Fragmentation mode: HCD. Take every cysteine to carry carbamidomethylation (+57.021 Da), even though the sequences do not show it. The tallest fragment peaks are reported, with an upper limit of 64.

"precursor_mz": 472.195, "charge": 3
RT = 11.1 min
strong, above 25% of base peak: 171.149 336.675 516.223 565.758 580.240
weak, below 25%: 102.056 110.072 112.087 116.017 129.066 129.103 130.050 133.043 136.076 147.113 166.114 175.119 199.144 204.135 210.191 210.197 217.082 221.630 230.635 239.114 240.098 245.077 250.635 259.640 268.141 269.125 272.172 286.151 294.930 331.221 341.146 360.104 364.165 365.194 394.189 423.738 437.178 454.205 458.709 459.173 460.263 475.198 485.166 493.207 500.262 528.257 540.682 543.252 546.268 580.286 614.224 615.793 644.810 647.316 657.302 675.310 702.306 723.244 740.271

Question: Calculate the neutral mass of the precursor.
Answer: Take the m/z, subtract 1.00728, multiply what remains by 3, and you get 1413.563 Da.

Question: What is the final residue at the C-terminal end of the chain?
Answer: That is lysine (K).

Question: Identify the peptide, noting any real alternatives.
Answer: ERPYECSECGK
Probability: 0.99

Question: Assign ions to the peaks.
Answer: 102.06 a1 | 112.09 immonium R-NH3 | 129.10 y1-H2O | 133.04 immonium C(cam) | 136.08 immonium Y | 147.11 y1 | 204.14 y2 | 268.14 b2-H2O | 269.13 b2-NH3 | 286.15 b2 | 364.17 y3 | 365.19 b3-H2O | 475.20 y4-H2O | 493.21 y4 | 528.26 b4-H2O | 546.27 b4 | 580.24 y5 | 647.32 a5 | 657.30 b5-H2O | 675.31 b5 | 723.24 y6-NH3 | 740.27 y6

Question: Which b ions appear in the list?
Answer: b2, b4 and b5.